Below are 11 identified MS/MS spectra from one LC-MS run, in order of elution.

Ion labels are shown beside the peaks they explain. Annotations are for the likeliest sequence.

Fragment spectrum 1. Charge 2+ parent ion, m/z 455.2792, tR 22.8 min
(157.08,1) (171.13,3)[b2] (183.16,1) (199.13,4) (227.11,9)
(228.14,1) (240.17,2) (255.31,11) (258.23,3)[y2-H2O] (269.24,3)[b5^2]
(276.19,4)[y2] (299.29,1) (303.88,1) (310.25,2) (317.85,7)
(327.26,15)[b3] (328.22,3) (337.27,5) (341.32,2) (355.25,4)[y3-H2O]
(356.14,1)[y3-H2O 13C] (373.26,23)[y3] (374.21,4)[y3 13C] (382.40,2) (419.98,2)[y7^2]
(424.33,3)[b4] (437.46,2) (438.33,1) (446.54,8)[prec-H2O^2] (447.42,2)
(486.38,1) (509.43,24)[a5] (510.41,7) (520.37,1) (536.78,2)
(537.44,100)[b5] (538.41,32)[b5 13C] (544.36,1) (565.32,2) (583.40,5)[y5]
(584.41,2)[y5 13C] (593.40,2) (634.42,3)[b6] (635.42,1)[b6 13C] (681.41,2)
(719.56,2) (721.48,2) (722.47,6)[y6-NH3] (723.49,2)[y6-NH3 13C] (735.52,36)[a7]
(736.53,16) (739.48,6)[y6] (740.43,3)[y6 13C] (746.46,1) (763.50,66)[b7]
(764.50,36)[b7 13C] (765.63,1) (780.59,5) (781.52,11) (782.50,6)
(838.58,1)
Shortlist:
#1 AVRPLPEK (99%)
Modified residues: none
Precursor error: -0.6 ppm

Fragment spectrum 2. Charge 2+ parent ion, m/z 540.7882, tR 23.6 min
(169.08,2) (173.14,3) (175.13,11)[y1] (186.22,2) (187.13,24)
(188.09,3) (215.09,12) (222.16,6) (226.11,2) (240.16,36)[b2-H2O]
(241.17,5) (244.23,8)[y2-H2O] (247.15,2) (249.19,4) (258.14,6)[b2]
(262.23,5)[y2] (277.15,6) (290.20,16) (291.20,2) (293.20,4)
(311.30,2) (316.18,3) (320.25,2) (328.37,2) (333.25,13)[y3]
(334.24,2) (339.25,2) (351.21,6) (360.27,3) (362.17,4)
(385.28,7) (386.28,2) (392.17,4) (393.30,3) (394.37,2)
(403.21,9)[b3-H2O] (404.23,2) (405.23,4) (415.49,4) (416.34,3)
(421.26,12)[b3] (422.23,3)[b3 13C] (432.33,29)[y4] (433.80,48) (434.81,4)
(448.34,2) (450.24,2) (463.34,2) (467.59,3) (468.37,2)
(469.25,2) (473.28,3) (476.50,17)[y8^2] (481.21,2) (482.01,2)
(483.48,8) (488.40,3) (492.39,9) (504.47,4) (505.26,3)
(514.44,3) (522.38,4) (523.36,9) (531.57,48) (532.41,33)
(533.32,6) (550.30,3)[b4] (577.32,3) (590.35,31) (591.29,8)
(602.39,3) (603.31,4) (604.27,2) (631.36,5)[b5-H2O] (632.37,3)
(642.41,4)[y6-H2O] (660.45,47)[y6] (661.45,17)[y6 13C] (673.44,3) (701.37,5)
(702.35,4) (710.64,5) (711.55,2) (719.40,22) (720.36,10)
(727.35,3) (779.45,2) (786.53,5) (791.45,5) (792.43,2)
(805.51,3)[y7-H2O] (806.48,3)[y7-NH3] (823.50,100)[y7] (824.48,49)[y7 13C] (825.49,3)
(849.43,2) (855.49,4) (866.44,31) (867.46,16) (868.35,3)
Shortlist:
#1 EKYEVVASR (99%)
Modified residues: none
Precursor error: +0.7 ppm

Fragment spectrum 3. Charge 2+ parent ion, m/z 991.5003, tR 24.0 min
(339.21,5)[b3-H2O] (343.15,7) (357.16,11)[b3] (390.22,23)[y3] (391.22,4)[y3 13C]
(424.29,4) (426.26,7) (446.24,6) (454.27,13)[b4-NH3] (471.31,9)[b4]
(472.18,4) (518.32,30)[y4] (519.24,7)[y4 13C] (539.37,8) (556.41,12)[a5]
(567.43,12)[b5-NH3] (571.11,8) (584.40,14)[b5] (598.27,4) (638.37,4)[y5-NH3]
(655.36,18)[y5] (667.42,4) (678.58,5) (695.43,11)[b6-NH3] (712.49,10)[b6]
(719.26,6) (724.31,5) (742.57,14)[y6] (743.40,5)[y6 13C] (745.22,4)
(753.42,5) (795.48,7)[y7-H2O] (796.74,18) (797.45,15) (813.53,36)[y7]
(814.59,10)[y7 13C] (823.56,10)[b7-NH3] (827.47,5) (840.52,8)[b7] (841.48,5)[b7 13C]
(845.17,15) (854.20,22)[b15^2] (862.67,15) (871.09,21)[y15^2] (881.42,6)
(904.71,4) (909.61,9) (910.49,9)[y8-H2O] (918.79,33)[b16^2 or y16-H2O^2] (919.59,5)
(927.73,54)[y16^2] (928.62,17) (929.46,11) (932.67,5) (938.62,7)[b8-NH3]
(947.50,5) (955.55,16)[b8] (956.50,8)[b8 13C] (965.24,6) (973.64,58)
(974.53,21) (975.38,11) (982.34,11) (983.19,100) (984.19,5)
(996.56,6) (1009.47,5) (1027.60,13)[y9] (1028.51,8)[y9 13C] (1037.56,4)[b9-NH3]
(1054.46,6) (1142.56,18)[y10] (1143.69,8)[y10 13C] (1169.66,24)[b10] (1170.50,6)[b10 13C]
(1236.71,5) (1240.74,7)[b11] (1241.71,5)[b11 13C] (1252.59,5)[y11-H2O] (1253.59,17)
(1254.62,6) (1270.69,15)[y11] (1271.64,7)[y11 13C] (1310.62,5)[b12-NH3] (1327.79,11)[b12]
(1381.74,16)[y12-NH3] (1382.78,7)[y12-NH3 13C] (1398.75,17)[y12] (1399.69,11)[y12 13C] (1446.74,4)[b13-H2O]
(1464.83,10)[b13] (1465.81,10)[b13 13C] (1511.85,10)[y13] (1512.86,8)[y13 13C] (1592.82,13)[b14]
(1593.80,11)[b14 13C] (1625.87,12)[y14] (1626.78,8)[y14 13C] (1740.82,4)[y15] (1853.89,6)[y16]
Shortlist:
#1 KLDNLQQDVDASHKNEK (99%)
Modified residues: none
Precursor error: -0.2 ppm

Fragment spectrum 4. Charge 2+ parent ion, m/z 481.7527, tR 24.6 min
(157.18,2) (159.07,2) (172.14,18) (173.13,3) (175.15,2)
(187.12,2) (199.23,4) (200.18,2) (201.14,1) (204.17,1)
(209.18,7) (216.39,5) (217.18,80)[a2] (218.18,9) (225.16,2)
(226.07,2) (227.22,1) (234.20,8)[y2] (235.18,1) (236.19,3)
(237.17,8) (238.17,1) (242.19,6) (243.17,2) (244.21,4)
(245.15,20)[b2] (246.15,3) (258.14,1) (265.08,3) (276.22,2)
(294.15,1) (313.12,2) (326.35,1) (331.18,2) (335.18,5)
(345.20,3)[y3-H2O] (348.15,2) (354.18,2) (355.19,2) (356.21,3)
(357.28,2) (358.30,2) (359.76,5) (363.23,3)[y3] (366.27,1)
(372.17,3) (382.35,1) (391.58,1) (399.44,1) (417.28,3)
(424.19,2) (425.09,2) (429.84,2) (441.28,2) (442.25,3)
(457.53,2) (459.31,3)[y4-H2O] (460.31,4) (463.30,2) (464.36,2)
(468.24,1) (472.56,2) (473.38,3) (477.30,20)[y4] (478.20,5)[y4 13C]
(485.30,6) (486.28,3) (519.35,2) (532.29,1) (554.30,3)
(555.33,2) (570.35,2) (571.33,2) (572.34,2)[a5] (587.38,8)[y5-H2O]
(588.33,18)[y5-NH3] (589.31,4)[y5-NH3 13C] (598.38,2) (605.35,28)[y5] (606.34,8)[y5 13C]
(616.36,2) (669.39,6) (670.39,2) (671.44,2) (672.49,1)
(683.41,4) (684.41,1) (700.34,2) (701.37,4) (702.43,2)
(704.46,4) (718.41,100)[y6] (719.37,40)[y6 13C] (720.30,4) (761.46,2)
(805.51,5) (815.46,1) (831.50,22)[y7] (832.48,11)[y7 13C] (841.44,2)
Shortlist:
#1 MIIQNESK (99%)
Modified residues: none
Precursor error: +0.6 ppm

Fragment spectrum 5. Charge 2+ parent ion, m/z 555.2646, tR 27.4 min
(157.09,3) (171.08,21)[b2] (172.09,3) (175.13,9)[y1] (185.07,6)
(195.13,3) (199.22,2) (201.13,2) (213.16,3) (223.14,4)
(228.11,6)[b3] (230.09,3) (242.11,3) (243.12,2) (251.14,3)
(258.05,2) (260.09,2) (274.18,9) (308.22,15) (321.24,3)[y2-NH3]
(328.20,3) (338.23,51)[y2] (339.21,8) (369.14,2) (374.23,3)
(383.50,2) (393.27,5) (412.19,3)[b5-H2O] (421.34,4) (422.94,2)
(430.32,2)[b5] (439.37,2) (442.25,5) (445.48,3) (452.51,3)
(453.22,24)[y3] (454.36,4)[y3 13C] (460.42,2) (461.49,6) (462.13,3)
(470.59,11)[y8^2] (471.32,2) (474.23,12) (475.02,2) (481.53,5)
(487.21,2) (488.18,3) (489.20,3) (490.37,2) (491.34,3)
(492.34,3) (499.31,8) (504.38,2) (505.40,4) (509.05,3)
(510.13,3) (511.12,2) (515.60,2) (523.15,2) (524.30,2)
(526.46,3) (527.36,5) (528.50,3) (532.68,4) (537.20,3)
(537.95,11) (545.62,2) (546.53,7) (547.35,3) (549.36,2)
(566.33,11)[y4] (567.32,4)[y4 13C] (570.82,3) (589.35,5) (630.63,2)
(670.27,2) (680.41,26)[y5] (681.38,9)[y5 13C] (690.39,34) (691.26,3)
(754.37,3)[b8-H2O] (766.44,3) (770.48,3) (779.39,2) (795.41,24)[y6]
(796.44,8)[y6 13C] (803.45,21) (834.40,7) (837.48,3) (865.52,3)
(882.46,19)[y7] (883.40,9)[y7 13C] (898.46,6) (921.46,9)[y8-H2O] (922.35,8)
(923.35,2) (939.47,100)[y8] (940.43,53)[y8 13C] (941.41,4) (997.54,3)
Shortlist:
#1 GLGSDNIDYR (99%)
Modified residues: none
Precursor error: -0.2 ppm

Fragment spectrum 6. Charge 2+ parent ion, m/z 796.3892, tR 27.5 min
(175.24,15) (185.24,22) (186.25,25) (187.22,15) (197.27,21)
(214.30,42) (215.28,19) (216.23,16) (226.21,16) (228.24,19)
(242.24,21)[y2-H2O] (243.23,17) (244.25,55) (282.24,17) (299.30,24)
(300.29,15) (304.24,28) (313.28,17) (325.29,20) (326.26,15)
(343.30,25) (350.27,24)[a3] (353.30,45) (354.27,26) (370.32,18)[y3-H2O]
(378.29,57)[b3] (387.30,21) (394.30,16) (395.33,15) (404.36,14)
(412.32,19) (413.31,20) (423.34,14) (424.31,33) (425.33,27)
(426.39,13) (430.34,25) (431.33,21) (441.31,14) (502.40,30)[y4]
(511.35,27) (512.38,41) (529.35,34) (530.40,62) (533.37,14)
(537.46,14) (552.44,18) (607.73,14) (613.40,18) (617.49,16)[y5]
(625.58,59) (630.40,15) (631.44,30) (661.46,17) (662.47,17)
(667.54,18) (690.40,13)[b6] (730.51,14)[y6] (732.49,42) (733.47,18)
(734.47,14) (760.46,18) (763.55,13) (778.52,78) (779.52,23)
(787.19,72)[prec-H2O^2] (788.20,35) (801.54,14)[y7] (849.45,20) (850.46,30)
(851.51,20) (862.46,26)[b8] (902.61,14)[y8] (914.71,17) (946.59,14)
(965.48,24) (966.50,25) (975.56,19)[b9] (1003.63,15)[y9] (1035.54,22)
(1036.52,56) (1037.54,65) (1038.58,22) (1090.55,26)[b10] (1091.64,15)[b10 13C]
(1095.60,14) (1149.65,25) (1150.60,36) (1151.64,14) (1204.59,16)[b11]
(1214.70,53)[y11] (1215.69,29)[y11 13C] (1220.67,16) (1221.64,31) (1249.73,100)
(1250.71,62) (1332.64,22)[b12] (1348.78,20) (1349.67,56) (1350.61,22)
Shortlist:
#1 (pyro)-QEHPNTTAIDNQIK (99%)
Modified residues: cyclisation to pyroglutamate on the N-terminus
Precursor error: +0.0 ppm

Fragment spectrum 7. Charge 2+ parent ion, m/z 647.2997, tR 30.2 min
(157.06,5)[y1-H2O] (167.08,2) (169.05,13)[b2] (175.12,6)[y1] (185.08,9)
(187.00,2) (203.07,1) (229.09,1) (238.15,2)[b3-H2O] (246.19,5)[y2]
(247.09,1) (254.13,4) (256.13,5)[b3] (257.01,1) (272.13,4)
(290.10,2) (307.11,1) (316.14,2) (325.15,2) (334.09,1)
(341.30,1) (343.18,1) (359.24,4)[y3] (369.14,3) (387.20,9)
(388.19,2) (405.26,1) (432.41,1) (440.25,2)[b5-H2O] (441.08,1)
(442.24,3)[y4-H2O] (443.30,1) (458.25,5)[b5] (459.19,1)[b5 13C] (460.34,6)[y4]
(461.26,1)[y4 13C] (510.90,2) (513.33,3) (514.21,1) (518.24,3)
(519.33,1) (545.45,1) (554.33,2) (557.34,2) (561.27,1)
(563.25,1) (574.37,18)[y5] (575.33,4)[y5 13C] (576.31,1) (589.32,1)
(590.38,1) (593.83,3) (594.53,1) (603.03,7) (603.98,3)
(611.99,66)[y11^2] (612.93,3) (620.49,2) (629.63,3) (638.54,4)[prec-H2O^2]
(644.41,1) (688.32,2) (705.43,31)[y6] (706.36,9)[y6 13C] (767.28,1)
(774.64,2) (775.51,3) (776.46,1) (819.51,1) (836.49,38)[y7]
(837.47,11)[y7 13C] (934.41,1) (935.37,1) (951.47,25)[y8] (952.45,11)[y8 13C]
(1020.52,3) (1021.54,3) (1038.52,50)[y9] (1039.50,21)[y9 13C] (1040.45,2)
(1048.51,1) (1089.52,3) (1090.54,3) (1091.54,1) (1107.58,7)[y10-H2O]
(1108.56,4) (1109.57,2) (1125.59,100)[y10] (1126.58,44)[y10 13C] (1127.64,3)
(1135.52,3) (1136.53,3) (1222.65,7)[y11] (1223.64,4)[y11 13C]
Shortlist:
#1 APSSDMMNTLAR (99%)
Modified residues: none
Precursor error: -0.4 ppm

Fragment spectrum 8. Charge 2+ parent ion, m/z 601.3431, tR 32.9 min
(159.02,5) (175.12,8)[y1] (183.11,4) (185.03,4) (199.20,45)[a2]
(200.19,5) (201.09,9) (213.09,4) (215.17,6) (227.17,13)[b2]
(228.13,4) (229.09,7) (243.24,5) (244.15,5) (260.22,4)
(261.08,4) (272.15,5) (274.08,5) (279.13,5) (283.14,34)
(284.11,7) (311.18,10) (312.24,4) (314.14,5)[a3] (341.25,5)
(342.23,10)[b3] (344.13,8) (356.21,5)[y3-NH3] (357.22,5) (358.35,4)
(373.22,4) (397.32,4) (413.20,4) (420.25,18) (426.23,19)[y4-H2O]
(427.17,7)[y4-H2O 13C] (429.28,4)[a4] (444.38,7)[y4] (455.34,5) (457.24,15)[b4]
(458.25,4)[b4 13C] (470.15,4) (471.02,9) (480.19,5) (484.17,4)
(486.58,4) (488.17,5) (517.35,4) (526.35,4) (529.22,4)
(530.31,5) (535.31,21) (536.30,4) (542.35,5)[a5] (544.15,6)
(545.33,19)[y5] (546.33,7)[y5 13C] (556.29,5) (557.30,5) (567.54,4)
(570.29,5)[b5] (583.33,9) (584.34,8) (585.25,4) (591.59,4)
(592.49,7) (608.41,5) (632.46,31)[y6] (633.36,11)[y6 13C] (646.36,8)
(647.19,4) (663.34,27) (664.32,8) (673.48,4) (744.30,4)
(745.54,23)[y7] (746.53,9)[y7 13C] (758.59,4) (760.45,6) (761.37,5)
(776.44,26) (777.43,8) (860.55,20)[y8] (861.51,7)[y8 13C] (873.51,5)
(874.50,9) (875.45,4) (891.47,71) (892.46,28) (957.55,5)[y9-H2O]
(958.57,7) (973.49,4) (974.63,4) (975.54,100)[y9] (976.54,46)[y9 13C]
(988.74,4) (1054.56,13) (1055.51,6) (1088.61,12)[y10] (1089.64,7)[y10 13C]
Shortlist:
#1 LIDDLSTAVVR (99%)
Modified residues: none
Precursor error: +0.2 ppm

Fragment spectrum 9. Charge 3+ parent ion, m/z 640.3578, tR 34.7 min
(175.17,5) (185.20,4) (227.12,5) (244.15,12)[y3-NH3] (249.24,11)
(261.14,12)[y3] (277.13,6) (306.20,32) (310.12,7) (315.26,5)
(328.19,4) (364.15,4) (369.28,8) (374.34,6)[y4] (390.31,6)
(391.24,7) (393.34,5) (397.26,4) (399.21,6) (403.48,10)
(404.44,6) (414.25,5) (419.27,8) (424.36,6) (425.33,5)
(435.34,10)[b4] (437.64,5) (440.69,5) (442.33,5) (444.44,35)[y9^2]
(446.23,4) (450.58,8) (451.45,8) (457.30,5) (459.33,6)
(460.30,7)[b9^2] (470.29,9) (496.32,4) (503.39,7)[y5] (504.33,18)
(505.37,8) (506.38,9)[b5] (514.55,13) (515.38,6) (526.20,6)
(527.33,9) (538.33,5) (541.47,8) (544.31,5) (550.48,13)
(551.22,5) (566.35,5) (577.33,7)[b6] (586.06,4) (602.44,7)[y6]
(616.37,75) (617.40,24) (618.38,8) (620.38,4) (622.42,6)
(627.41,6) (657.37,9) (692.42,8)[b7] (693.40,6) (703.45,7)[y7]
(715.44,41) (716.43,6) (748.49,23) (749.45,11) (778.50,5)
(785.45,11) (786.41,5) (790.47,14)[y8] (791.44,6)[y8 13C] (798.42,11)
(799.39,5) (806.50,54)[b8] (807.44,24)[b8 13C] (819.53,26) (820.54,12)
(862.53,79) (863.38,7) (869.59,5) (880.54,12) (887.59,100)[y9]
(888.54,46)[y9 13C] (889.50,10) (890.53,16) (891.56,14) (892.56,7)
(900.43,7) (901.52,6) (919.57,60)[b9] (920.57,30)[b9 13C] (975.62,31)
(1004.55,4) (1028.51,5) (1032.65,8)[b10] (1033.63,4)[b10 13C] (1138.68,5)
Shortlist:
#1 ILHAAADNLIPSTVELGGK (99%)
Modified residues: none
Precursor error: -0.4 ppm

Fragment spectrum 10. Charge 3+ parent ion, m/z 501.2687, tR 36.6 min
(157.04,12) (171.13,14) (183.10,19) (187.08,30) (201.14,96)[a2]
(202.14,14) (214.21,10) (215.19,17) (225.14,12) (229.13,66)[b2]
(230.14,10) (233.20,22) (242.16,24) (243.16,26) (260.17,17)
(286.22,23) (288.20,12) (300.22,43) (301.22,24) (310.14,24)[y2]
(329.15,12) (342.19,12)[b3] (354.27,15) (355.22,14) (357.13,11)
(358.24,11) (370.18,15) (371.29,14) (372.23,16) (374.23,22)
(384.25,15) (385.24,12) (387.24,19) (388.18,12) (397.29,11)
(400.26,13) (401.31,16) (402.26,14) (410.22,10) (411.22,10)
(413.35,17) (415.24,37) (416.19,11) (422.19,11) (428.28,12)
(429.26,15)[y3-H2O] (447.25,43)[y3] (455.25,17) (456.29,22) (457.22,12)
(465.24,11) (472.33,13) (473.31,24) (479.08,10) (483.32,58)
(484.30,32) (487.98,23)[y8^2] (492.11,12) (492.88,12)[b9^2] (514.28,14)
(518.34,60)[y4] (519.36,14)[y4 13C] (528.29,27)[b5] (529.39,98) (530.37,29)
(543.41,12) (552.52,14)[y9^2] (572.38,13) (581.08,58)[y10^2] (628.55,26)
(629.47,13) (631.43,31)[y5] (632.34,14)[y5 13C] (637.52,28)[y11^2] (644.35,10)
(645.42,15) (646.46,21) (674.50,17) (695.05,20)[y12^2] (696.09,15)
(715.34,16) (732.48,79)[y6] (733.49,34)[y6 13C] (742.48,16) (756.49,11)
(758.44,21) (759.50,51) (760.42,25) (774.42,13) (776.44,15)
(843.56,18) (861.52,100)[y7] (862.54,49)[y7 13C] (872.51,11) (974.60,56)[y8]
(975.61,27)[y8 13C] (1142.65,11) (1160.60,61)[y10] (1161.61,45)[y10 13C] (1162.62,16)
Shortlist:
#1 IDIGEIETIAHYK (99%)
Modified residues: none
Precursor error: +1.2 ppm

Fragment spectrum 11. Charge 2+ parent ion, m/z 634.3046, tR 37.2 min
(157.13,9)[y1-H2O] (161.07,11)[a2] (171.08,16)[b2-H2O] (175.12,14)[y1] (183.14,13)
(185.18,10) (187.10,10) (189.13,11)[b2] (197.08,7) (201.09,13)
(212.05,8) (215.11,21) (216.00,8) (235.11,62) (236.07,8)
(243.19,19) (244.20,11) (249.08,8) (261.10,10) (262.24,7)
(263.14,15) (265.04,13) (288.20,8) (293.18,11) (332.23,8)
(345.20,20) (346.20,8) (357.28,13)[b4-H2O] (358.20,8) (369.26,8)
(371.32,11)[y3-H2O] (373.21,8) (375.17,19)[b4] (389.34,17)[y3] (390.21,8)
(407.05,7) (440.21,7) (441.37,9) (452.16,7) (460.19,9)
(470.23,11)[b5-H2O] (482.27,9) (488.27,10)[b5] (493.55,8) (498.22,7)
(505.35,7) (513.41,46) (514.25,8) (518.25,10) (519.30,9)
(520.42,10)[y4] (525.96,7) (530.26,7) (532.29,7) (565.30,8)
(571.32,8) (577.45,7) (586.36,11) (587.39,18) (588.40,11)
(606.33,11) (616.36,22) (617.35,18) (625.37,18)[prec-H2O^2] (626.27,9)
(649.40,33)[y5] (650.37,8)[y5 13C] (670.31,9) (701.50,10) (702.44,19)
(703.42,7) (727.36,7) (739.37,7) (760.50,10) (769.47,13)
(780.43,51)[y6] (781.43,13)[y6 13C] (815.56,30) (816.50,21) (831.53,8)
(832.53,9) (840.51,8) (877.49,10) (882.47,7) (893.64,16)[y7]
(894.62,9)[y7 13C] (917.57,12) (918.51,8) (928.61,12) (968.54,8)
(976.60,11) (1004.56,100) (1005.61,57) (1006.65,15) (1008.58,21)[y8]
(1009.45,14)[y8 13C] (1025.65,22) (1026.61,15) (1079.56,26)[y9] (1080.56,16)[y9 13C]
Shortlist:
#1 TSADIMEMITR (99%)
Modified residues: none
Precursor error: -0.1 ppm

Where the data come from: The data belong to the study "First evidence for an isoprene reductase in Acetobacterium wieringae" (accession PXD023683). Sample conditions: organism: enrichment culture (Acetobacterium wieringae and Comamonas sp.); material: cells; medium: H2/bicarbonate minimal medium; treatment: no isoprene; time: 10 days. Protein digestion was performed with trypsin. Instrument and fragmentation method: Orbitrap Fusion Lumos, HCD. Low-resolution MS/MS; allow 0.5 m/z on fragment masses.